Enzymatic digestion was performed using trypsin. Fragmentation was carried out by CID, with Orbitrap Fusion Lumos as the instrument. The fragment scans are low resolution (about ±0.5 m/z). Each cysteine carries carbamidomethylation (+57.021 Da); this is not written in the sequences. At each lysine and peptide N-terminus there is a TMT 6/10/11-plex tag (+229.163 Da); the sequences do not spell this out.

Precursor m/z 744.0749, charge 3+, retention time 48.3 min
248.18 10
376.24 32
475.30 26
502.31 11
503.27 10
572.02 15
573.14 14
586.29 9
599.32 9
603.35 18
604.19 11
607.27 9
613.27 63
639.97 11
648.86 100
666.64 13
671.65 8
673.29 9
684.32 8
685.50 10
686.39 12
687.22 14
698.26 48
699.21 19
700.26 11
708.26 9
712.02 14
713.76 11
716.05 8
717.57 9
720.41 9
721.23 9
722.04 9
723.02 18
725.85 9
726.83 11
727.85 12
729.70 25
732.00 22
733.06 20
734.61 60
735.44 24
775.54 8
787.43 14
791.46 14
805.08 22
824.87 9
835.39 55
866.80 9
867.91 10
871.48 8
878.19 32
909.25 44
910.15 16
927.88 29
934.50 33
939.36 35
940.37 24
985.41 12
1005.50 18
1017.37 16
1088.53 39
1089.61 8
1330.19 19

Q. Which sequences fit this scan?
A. ACLLSNEAHAVTMQVK
Certainty: 99%

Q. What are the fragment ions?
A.
y1+	376.24
y2+	475.30
y8++	572.02
y3-NH3+	586.29
y3+	603.35
y9++	607.27
b9++	613.27
b10-H2O++	639.97
b10++	648.86
b4+	687.22
b11++	698.26
y5+	835.39
b14++	878.19
b15++	927.88
y6+	934.50
y7+	1005.50
b7+	1017.37
b8+	1088.53
b8+ 13C	1089.61

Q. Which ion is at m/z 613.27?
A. The peak at m/z 613.27 is assigned to b9++, which represents the first 9 residues (ACLLSNEAH), charge 2+.